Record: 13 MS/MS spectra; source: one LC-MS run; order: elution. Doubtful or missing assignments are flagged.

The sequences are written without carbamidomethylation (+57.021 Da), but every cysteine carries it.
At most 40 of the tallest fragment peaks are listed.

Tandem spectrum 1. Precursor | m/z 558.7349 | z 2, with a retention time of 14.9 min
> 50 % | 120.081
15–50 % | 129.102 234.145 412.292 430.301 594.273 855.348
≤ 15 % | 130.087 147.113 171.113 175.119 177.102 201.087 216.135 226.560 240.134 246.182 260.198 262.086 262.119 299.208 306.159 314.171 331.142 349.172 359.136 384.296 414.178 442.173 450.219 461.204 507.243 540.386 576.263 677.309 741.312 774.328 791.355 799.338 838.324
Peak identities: 120.08 = F immonium | 129.10 = y1-H2O | 130.09 = y1-NH3 | 147.11 = y1 | 216.14 = y2-H2O | 234.15 = y2 | 262.09 = int(NM[Oxidation]) | 262.12 = b3 | 349.17 = y3 | 359.14 = b4-NH3 | 450.22 = y4 | 507.24 = y5 | 576.26 = y6-H2O | 594.27 = y6 | 677.31 = y7-CH4SO | 741.31 = y7 | 791.36 = y8-CH4SO | 838.32 = y8-NH3 | 855.35 = y8
Best candidate: GGFNM[Oxidation]SGTDSK
Confidence: very strong
PTMs: oxidation on M5
Molecular formula: C44H69N13O19S
Bond coverage: 8 of 10

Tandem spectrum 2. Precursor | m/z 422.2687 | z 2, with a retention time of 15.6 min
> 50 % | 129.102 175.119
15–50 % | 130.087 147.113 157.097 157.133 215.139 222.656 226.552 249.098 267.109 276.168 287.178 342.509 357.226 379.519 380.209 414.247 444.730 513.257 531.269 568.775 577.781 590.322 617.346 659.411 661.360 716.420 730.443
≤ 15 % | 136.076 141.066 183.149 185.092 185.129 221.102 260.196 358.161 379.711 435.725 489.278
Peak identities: 129.10 = y1-H2O | 130.09 = y1-NH3 | 147.11 = y1 | 157.13 = a2 | 185.13 = b2 | 659.41 = y6 | 730.44 = y7
Best candidate: IAEAALKK
Confidence: weak

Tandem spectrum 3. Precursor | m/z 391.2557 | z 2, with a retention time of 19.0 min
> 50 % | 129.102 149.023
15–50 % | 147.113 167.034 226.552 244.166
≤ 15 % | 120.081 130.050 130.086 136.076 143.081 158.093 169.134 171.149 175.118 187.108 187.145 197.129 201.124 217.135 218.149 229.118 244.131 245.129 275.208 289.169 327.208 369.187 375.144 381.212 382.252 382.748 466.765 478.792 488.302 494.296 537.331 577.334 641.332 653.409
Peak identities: none made
Best candidate: no reliable match

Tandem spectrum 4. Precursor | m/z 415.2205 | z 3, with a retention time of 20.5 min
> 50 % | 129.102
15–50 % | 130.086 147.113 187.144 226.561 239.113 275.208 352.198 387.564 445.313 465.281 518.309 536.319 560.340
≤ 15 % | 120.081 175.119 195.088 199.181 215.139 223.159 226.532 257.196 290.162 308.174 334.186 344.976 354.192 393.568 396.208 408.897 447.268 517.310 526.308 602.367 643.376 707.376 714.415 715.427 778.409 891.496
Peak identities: 175.12 = y1 | 223.16 = a2 | 396.21 = b3-H2O | 517.31 = y4
Best candidate: HLYDTPDKVR
Confidence: very weak

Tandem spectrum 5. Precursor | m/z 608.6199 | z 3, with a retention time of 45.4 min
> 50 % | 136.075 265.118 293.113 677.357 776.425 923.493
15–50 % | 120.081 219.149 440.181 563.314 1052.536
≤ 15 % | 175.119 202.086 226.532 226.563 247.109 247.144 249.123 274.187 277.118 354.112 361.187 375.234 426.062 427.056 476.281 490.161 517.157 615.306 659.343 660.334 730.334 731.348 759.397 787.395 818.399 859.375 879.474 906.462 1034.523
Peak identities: 120.08 = F immonium | 136.08 = Y immonium | 615.31 = b5 | 730.33 = b6 | 818.40 = y6 | 859.38 = b7
Best candidate: RELSEDEFYEHIEK
Confidence: weak

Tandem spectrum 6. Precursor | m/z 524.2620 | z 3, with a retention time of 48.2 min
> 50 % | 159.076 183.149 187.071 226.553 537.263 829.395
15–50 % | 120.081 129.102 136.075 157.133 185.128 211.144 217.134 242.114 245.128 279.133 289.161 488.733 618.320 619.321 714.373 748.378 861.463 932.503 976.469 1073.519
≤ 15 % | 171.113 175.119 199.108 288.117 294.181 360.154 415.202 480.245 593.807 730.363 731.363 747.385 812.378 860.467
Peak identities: 120.08 = F immonium | 129.10 = y1-H2O | 159.08 = a2 | 171.11 = y3(2+) | 183.15 = int(PI-CO) | 187.07 = b2 | 199.11 = int(TP) | 211.14 = int(PI) | 217.13 = int(PF-CO) | 245.13 = int(PF) | 288.12 = b3 | 360.15 = int(PFN[Deamidated]) | 415.20 = y7(2+) | 480.25 = b5-H2O | 488.73 = y8(2+) | 537.26 = y9(2+) | 593.81 = y10(2+) | 714.37 = y6 | 812.38 = y7-NH3 | 829.40 = y7 | 976.47 = y8 | 1073.52 = y9
Best candidate: DATPIPFN[Deamidated]GCRPPK
Confidence: very strong
PTMs: deamidation on N8
Molecular formula: C69H107N19O21S
Bond coverage: 8 of 13

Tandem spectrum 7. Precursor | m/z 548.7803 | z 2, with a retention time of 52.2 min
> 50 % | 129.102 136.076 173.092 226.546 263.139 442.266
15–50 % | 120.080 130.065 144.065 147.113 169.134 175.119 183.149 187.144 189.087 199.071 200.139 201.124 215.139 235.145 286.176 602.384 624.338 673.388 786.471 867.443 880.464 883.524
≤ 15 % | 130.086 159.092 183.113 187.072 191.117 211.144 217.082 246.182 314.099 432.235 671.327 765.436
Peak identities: 129.10 = y1-H2O | 130.09 = y1-NH3 | 136.08 = Y immonium | 147.11 = y1 | 189.09 = a2 | 199.07 = b2-H2O | 217.08 = b2 | 246.18 = y2 | 314.10 = b3-H2O | 432.24 = y8-NH3(2+) | 602.38 = y6 | 765.44 = y7 | 880.46 = y8
Best candidate: DTDYSGLVVK
Confidence: very strong
PTMs: none
Molecular formula: C48H77N11O18
Bond coverage: 5 of 9

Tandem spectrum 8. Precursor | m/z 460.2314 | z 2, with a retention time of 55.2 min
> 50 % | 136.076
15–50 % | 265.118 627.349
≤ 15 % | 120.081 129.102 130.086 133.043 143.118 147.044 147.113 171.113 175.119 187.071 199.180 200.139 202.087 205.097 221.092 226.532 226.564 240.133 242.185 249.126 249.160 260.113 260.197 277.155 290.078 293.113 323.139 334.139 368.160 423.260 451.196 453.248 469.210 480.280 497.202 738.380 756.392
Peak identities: 120.08 = F immonium | 129.10 = y1-H2O | 130.09 = y1-NH3 | 136.08 = Y immonium | 147.11 = y1 | 205.10 = int(FG) | 221.09 = int(GY) | 242.19 = y2-H2O | 249.16 = int(YI-CO) | 260.20 = y2 | 265.12 = a2 | 277.16 = int(YI) | 293.11 = b2 | 334.14 = int(EFG) | 368.16 = int(FGY) | 423.26 = y3 | 469.21 = a4 | 480.28 = y4 | 497.20 = b4 | 627.35 = y5 | 738.38 = y6-H2O | 756.39 = y6
Best candidate: YEFGYIK
Confidence: very strong
PTMs: none
Molecular formula: C46H62N8O12
Bond coverage: 6 of 6

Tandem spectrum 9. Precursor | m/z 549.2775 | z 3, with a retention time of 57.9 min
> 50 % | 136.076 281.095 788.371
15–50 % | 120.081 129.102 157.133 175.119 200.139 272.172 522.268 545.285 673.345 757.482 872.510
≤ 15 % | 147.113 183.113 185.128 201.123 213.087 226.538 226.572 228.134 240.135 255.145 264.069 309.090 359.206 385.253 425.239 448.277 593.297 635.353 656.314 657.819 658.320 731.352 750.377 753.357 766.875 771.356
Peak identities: 120.08 = F immonium | 136.08 = Y immonium | 157.13 = a2 | 175.12 = y1 | 185.13 = b2 | 255.15 = y2-NH3 | 272.17 = y2 | 359.21 = y3 | 522.27 = y4 | 593.30 = y10(2+) | 635.35 = y5 | 657.82 = y11(2+) | 658.32 = y11(2+) iso1 | 731.35 = y12(2+) | 750.38 = y6 | 766.88 = y13(2+)
Best candidate: LAFEKGEVDIYSPR + a sodium ion in place of a proton (+21.982 Da) (site open)
Confidence: strong

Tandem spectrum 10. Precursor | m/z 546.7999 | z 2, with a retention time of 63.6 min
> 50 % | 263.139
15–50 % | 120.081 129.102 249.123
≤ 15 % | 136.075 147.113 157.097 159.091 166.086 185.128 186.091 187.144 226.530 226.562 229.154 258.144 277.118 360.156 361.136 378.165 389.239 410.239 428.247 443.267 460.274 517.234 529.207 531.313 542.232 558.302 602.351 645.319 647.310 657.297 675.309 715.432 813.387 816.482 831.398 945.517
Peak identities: 120.08 = F immonium | 129.10 = y1-H2O | 147.11 = y1 | 249.12 = a2 | 258.14 = y2-H2O | 277.12 = b2 | 360.16 = b3-H2O | 378.17 = b3 | 389.24 = y3 | 460.27 = y4 | 531.31 = y5 | 602.35 = y6 | 715.43 = y7 | 816.48 = y8 | 945.52 = y9
Best candidate: FETIAAALEK
Confidence: very strong
PTMs: none
Molecular formula: C50H81N11O16
Bond coverage: 8 of 9

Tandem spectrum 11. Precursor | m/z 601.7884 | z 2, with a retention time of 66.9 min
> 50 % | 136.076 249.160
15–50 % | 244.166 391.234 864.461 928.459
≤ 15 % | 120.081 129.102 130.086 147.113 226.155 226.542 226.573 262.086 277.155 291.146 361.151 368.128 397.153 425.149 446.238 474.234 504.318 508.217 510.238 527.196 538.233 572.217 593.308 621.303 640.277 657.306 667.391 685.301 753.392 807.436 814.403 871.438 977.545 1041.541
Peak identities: 120.08 = F immonium | 129.10 = y1-H2O | 130.09 = y1-NH3 | 136.08 = Y immonium | 147.11 = y1 | 753.39 = y7
Best candidate: GGGFMYAMAVAK
Confidence: weak

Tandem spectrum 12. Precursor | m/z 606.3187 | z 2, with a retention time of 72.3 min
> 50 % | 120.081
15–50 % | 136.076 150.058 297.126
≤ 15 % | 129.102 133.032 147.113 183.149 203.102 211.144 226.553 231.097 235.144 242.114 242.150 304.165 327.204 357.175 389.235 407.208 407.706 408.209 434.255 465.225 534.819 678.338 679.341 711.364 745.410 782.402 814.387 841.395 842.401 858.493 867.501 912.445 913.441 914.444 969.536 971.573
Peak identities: 120.08 = F immonium | 129.10 = y1-H2O | 136.08 = Y immonium | 147.11 = y1 | 203.10 = a2 | 231.10 = b2 | 434.26 = y7(2+) | 867.50 = y7
Best candidate: TENPFTLYVK
Confidence: very weak

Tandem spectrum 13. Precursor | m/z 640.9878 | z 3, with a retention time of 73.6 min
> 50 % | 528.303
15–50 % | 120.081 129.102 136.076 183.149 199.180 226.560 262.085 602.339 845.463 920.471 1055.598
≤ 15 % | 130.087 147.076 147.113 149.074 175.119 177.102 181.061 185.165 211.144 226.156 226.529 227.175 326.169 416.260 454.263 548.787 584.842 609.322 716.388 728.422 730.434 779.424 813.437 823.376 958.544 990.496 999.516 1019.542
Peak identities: 129.10 = y1-H2O | 130.09 = y1-NH3 | 136.08 = Y immonium | 147.08 = a2 | 147.11 = y1 | 609.32 = y5 | 779.42 = y7 | 823.38 = b7 | 999.52 = y9
Best candidate: SSGWNKYVGYGLIDAYK
Confidence: strong
PTMs: none
Molecular formula: C90H129N21O26
Bond coverage: 5 of 16

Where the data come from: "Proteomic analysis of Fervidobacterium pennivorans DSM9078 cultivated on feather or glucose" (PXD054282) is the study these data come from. Organism: Fervidobacterium pennivorans DSM 9078. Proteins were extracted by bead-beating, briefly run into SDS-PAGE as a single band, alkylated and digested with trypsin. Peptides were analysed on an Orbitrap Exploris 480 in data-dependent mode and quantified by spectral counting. Digestion: trypsin. Tandem mass spectra were obtained on Orbitrap Exploris 480.